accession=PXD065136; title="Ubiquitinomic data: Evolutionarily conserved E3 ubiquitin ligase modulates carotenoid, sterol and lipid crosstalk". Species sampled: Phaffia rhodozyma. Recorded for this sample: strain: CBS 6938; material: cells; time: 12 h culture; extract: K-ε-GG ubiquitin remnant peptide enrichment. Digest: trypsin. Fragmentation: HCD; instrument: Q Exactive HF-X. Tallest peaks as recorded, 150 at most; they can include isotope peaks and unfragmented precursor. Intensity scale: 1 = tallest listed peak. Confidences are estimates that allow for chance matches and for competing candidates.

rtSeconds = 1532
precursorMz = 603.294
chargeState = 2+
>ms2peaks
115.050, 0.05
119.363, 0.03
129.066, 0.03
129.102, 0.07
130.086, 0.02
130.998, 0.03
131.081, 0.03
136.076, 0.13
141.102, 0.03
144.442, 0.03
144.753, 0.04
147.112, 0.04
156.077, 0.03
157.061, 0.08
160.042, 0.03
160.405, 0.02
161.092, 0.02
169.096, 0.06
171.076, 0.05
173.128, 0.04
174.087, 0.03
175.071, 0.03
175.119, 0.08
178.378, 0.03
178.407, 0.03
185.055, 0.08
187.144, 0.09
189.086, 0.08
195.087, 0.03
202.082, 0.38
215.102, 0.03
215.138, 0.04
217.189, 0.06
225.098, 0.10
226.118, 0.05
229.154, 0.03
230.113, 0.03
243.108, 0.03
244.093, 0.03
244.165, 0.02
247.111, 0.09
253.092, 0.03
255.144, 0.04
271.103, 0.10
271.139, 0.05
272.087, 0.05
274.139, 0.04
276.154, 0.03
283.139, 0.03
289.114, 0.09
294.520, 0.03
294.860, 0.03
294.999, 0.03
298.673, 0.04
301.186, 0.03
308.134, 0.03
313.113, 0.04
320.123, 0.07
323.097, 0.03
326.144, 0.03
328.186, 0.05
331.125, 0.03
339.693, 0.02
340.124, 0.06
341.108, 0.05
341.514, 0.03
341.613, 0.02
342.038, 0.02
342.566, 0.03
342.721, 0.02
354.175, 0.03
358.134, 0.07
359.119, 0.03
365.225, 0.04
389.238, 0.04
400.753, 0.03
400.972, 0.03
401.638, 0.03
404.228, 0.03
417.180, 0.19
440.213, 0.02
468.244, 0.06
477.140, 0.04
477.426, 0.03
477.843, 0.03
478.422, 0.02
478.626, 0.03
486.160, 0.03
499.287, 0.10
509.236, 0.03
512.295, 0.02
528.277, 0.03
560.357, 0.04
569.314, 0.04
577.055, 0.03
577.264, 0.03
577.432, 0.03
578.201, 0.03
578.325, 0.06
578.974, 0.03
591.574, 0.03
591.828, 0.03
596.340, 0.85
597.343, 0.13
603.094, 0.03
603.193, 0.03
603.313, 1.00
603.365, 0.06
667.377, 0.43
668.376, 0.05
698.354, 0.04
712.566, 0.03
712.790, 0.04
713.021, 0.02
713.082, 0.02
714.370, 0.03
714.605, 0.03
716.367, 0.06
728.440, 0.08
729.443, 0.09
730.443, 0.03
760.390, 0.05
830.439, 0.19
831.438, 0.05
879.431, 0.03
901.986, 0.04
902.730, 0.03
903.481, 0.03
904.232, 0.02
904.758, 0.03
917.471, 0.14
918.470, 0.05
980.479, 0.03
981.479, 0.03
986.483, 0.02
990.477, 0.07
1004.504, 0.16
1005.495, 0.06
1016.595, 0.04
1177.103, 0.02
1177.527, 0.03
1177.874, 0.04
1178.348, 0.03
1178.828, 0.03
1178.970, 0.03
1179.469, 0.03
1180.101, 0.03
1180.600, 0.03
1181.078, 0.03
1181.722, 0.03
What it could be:
  SNSSYAPPTGPK, firm, 99%
Chemical formula: C52H80N14O19; Theoretical neutral mass: 1204.5724 Da; Bond coverage: 9 of 11; Protein: RNA helicase (A0A0F7SLR0); Protein positions: 145-156; Measured neutral mass: 1204.573 Da; Residues whose order the peaks leave open: S1-N2, P8-T9
Peak assignments: 129.102: y1-H2O, 130.086: y1-NH3, 136.076: immonium Y, 141.102: internal AP-CO, 147.112: y1, 157.061: internal SS-H2O, 169.096: internal AP, 174.087: a2, 175.071: internal SS, 185.055: b2-NH3, 202.082: b2, 244.165: y2, 271.103: b3-H2O, 272.087: b3-NH3, 289.114: b3, 298.673: y6^2+, 301.186: y3, 358.134: b4-H2O, 359.119: b4-NH3, 499.287: y5, 578.325: y6-H2O, 596.340: y6, 597.343: y6 isotope, 667.377: y7, 668.376: y7 isotope, 830.439: y8, 831.438: y8 isotope, 917.471: y9, 918.470: y9 isotope, 1004.504: y10